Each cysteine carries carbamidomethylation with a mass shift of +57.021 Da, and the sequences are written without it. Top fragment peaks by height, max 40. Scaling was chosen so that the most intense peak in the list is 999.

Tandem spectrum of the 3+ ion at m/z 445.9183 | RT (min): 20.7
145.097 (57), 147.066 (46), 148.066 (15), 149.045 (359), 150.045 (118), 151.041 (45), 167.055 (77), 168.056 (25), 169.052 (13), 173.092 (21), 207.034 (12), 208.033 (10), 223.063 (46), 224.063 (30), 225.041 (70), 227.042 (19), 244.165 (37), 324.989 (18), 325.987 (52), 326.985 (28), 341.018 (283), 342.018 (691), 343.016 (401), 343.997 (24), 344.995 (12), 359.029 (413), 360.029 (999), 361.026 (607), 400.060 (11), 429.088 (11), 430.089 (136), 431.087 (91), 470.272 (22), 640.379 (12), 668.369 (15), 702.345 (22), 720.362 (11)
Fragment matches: -
Potential peptides: no confident match
Precursor neutral mass: 1334.733 Da

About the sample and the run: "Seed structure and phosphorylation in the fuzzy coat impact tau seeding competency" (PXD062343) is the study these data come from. The sample was obtained from Homo sapiens. Sample details: treatment: GSK3 beta + SAPK4 (MAPK13) + CK1 delta kinases. Proteins were cut into peptides with trypsin. Data were collected with HCD fragmentation on Orbitrap Exploris 480.